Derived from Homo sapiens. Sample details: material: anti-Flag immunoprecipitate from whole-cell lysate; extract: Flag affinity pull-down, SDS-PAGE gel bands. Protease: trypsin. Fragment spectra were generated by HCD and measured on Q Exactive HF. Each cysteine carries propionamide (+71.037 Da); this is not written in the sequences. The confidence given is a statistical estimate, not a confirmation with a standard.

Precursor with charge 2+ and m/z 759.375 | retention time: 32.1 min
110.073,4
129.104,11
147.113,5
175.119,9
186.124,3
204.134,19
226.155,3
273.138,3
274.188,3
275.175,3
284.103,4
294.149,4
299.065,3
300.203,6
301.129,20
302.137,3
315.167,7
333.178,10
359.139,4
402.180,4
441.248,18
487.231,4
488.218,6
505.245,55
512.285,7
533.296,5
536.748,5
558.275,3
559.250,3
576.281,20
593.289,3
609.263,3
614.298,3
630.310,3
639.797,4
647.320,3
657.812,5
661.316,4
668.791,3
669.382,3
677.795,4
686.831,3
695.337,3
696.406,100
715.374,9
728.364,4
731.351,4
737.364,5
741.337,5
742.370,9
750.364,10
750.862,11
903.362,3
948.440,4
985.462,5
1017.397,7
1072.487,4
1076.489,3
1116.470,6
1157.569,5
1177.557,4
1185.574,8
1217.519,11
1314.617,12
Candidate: TKRDEEPESIEGK, 99%
Mods: none
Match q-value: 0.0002
Source protein: Zinc finger protein 609 (ZNF609, O15014)
Position in protein: 926-938
Interpreted peaks: 204.13 -> y2, 1314.62 -> b11, 750.86 -> precursor-NH3 2+, 750.36 -> precursor-H2O 2+, 333.18 -> y3, 742.37 -> y7-NH3, 1185.57 -> b10, 315.17 -> y3-H2O, 985.46 -> b8, 536.75 -> b9 2+, 657.81 -> b11 2+, 533.30 -> y5, 147.11 -> y1, 1072.49 -> b9, 186.12 -> y2-H2O, 593.29 -> b10 2+, 630.31 -> b5